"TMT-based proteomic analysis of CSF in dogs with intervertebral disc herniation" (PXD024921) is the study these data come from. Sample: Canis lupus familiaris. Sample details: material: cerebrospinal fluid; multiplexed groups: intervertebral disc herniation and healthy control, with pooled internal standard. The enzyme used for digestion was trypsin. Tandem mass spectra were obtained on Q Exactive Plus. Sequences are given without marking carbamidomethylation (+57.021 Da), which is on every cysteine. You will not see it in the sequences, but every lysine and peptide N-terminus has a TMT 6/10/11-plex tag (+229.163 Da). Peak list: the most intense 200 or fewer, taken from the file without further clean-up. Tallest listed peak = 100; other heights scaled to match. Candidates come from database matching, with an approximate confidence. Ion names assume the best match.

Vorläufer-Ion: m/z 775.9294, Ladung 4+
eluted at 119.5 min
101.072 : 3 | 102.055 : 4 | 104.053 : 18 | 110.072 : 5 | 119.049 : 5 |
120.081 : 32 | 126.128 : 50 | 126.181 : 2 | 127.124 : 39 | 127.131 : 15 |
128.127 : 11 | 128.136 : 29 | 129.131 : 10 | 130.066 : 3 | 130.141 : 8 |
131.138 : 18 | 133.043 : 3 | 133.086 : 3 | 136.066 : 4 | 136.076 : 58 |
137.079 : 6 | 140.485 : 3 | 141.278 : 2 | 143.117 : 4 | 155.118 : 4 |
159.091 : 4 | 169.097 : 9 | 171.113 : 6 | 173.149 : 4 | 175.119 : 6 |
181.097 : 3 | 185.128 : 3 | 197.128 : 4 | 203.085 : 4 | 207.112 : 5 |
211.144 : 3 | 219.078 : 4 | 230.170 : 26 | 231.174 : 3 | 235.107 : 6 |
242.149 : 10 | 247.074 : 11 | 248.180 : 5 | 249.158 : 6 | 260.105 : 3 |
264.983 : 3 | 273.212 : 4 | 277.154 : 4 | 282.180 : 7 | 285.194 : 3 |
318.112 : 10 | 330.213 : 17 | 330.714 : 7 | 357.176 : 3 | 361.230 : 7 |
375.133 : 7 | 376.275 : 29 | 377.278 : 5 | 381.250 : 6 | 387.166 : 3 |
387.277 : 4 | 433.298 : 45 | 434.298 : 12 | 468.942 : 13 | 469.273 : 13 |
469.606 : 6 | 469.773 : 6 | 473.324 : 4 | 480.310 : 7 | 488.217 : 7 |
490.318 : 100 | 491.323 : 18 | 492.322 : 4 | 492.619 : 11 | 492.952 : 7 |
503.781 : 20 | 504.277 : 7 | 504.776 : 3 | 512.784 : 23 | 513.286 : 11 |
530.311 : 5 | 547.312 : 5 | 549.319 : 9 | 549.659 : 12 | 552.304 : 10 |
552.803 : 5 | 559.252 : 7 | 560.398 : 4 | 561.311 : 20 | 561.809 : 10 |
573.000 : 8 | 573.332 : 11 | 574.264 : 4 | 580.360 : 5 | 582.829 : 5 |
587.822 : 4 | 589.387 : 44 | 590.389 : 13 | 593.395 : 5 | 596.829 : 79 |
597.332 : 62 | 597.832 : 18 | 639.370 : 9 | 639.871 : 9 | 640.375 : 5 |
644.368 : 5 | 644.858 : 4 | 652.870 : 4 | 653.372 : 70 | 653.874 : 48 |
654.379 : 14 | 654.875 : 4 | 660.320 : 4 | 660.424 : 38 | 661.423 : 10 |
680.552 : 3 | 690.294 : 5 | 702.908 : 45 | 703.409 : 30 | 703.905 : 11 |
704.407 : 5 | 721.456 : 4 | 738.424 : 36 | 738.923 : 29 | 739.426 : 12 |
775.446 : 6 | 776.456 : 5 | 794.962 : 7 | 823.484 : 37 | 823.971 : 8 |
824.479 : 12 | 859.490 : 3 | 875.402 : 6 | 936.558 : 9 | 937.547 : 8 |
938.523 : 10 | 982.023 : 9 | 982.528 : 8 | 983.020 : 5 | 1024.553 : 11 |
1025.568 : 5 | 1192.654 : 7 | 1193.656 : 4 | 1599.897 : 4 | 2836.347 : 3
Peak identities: y1 at 376.275, y2 at 433.298, y3 at 490.318, y4 at 589.387, y5 at 660.424, y6 at 823.484, y7 at 936.558, b2 at 480.310, b3 at 593.395, b4 at 721.456, b4²⁺ at 361.230, b6²⁺ at 469.273, b7 at 1024.553, b7²⁺ at 512.784, b8²⁺ at 561.311, b9 at 1192.654, b9²⁺ at 596.829, b10²⁺ at 653.372, b11²⁺ at 702.908, b12²⁺ at 738.424, b13²⁺ at 794.962, b17²⁺ at 982.023, b7-H2O²⁺ at 503.781, b8-H2O²⁺ at 552.304, b9-H2O²⁺ at 587.822, b10-H2O²⁺ at 644.368, b10-NH3²⁺ at 644.858, internal VA-CO at 143.117, internal PA at 169.097, internal VA at 171.113, internal AL at 185.128, internal AM at 203.085, internal YA-CO at 207.112, internal MD-CO at 219.078, internal YA at 235.107, internal LQ at 242.149, internal MD at 247.074, internal LY-CO at 249.158, internal GAM at 260.105, internal LY at 277.154, internal PAL at 282.180, internal AMD at 318.112, internal GAMD at 375.133, internal PALV at 381.250, immonium Q at 101.072, immonium M at 104.053, immonium H at 110.072, immonium Y at 136.076, tag ion at 230.170, tag reporter at 126.128, tag reporter at 127.124, tag reporter at 127.131, tag reporter at 128.127, tag reporter at 128.136, tag reporter at 129.131, tag reporter at 130.141, tag reporter at 131.138, immonium Y M+1 at 137.079, tag ion M+1 at 231.174, y1 M+1 at 377.278, y2 M+1 at 434.298, b6²⁺ M+1 at 469.773, y3 M+1 at 491.323, y3 M+2 at 492.322, b7²⁺ M+1 at 513.286, b8-H2O²⁺ M+1 at 552.803, b8²⁺ M+1 at 561.809, y4 M+1 at 590.389, b9²⁺ M+1 at 597.332, b9²⁺ M+2 at 597.832, b10²⁺ M+1 at 653.874, b10²⁺ M+2 at 654.379, b10²⁺ M+3 at 654.875, y5 M+1 at 661.423, b11²⁺ M+1 at 703.409, b11²⁺ M+2 at 703.905, b11²⁺ M+3 at 704.407, b12²⁺ M+1 at 738.923, b12²⁺ M+2 at 739.426, b17²⁺ M+1 at 982.528, b9 M+1 at 1193.656
Sequence: LHLQTDSPALVALGAMDMALYAVGGK (very strong)
Theoretical neutral mass: 3099.6866 Da
Precursor error: +0.6 ppm
Backbone bonds with an ion: 19 of 25
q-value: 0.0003
Order not fixed by the main ion series: L1-H2, T5-D6, G14-D17, M18-A19